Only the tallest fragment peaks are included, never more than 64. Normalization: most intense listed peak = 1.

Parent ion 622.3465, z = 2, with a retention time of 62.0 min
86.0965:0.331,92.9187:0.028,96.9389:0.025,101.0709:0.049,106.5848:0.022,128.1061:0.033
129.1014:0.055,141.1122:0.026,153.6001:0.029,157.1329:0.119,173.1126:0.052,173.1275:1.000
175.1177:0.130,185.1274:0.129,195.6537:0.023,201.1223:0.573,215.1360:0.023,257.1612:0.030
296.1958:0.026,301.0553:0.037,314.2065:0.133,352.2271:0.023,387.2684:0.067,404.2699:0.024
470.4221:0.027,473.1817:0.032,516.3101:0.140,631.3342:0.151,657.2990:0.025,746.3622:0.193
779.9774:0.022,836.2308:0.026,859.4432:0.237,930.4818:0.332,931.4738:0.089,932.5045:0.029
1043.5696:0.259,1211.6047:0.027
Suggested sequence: TVLALDDEIVR (99%)
Modifications: none; Chemical formula: C54H94N14O19; Calculated mass: 1242.6820 Da; Matched intensity: 85%; Residues whose order the peaks leave open: T1-V2, I9-V10
Assigned peaks:
mz,ion
175.1177,y1
387.2684,y3
516.3101,y4
631.3342,y5
746.3622,y6
859.4432,y7
930.4818,y8
1043.5696,y9
201.1223,b2
314.2065,b3
257.1612,y2-NH3
296.1958,b3-H2O
173.1275,a2
157.1329,internal LA-CO
185.1274,internal LA
473.1817,internal LDDE
86.0965,L/I immonium

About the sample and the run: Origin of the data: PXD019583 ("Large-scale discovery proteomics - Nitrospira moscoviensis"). Biological source: Nitrospira moscoviensis. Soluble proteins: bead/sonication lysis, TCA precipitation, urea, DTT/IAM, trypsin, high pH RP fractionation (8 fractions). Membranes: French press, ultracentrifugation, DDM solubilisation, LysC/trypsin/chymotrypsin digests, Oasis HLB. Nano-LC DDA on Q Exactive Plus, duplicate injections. Sample details: run type: fraction series; strain: M-1; genome: NZ_CP011801.1; material: cells; medium: NOB mineral salts medium with nitrite; setting: membrane bioreactor, steady state; extract: soluble protein fraction, high pH reversed-phase fractionated; fraction: high pH fraction 2. Peptides were produced with trypsin as the protease.